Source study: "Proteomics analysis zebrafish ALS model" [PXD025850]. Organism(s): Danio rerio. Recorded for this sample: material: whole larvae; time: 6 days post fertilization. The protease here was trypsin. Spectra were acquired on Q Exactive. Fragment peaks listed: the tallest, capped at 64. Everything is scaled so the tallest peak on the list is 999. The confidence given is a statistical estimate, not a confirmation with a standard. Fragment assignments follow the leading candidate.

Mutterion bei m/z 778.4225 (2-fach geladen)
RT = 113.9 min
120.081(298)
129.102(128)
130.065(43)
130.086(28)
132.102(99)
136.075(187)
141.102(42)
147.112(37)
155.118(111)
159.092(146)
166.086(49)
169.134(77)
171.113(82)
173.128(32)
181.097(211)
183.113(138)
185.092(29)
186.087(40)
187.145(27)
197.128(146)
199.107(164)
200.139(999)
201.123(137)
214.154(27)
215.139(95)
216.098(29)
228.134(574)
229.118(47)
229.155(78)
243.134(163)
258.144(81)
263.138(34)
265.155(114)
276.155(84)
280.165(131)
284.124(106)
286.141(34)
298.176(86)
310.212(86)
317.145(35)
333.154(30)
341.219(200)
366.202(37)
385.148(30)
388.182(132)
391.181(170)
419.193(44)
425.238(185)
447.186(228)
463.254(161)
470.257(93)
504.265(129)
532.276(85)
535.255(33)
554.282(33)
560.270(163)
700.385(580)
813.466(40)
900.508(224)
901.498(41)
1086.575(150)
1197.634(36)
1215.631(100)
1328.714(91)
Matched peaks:
129.102	y1-H2O
130.086	y1-NH3
147.112	y1
159.092	imm(W)
169.134	internal-PV-CO
173.128	internal-SL-CO
183.113	internal-SL-H2O
197.128	internal-PV
200.139	a2
201.123	internal-SL
215.139	internal-LE-CO
228.134	b2
229.118	internal-ID
243.134	internal-LE
258.144	y2-H2O
276.155	y2
280.165	internal-SLP-H2O
298.176	internal-SLP
310.212	internal-LPV
341.219	b3
391.181	y3
425.238	internal-PVID
470.257	b4
504.265	y4
554.282	internal-PVIDE
700.385	y6
813.466	y7
900.508	y8
1086.575	y9
1197.634	y10-H2O
1215.631	y10
1328.714	y11
Peptide call: NILEWSLPVIDEK 99%
Precursor mass error: +0.7 ppm
Intensity explained: 65%
Protein's organism: Danio rerio
Measured neutral mass: 1554.830 Da
Order not shown by the fragments: N1-I2, P8-V9